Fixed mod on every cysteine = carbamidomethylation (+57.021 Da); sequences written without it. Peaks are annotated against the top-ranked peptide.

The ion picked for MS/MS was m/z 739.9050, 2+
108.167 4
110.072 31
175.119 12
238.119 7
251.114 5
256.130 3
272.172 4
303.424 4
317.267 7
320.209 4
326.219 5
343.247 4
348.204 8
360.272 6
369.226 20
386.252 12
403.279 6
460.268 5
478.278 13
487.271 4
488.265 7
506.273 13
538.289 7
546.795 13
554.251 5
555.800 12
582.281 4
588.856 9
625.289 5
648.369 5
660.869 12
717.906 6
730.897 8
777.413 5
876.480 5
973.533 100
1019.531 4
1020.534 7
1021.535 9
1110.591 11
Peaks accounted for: y1 +R at 175.119 | y6 at 648.369 | y7 +E at 777.413 | y8 +V at 876.480 | y9 +P at 973.533 | y9^2 at 487.271 | y10 +H at 1110.591 | y10^2 at 555.800 | y12^2 +PL at 660.869 | b3 +ASP at 256.130 | b5 +LH at 506.273 | y10-H2O^2 at 546.795 | b3-H2O at 238.119 | b5-H2O at 488.265 | a5 at 478.278 | precursor-H2O^2 at 730.897 | int PLH at 348.204 | imm(H) at 110.072
Match: ASPLHPVETATTVR, near certain
Mods: none
Formula: C64H107N19O21
Precursor mass error: +4.4 ppm
Share of listed intensity explained: 66%
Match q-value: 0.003
Order taken from the database: A1-S2, T9-V13

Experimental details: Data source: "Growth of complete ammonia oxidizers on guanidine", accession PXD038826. The analysed material came from Candidatus Nitrospira inopinata. Cleaved with trypsin. Precursors were fragmented using HCD; instrument: Q Exactive HF.